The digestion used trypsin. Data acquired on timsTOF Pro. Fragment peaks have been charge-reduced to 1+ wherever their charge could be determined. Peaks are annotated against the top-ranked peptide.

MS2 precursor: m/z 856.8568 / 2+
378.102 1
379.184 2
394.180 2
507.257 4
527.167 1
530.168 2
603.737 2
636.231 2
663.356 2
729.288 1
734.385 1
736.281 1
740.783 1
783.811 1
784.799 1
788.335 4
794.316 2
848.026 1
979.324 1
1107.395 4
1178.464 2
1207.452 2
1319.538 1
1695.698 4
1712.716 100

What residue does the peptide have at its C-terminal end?
Lysine, symbol K.

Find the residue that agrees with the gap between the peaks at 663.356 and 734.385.
The peaks are 71.029 apart, matching alanine (A) with residue mass 71.037.

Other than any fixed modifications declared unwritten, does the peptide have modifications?
Affirmative: carbamidomethylation on C3 and carbamidomethylation on C13.

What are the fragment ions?
y3 +C[Carbamidomethyl]SK at 394.180 | y4 +I at 507.257 | y6 +GV at 663.356 | y7 +A at 734.385 | y14^2+ at 788.335 | b4 at 527.167 | b8 at 979.324 | b10 +AG at 1107.395 | b11^2+ +V at 603.737 | b12 +I at 1319.538 | b14^2+ +C[Carbamidomethyl]S at 783.811 | p at 1712.716

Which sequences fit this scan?
HNC[Carbamidomethyl]DHAEDAGVIC[Carbamidomethyl]SK, 0.99